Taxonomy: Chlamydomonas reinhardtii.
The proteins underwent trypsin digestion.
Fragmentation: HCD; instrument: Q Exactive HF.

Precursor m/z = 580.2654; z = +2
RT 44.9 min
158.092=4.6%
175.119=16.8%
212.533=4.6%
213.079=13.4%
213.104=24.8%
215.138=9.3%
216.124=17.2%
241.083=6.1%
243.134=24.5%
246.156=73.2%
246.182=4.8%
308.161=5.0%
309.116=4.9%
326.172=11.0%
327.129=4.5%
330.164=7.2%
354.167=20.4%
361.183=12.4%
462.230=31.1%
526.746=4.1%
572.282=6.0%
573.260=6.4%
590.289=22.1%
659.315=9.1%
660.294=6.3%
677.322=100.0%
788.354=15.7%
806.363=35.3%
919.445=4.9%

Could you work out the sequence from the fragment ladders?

The precursor m/z of 580.2654 at charge 2+ translates to a neutral mass of 1158.516 Da.

The y ladder begins at 19.018 (water plus a proton) and is read from the C-terminus:
y1 175.119: +156.101 = R
y2 246.156: +71.037 = A
y3 361.183: +115.027 = D
y4 462.230: +101.047 = T
y5 590.289: +128.059 = Q
y6 677.322: +87.033 = S
y7 806.363: +129.041 = E
y8 919.445: +113.082 = L/I
From the end of the y ladder to the whole peptide (MH+): 240.08 = a gap, perhaps C + H

Reading the b ions from the N-terminus, with a proton (1.007) as the start:
b2 241.083: +240.076 = a gap, perhaps C + H
b3 354.167: +113.084 = L/I

The steps fix (240.076 Da)LESQTDAR, where a mass stands for residues that they leave open. I and L are not distinguished.

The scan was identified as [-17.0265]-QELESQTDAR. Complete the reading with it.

[-17.0265]-QE weighs 240.075, for the gap of 240.076.
The peptide's calculated mass is 1158.515 Da.

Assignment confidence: near certain
Annotation:
m/z 677.322: y6+
m/z 246.156: y2+
m/z 806.363: y7+
m/z 462.230: y4+
m/z 243.134: int(EL)
m/z 590.289: y5+
m/z 354.167: b3+
m/z 175.119: y1+
m/z 788.354: y7-H2O+
m/z 361.183: y3+
m/z 326.172: a3+
m/z 215.138: int(EL-CO)
m/z 659.315: y6-H2O+
m/z 330.164: int(LES)
m/z 573.260: y5-NH3+
m/z 660.294: y6-NH3+
m/z 241.083: b2+
m/z 572.282: y5-H2O+
m/z 919.445: y8+
m/z 158.092: y1-NH3+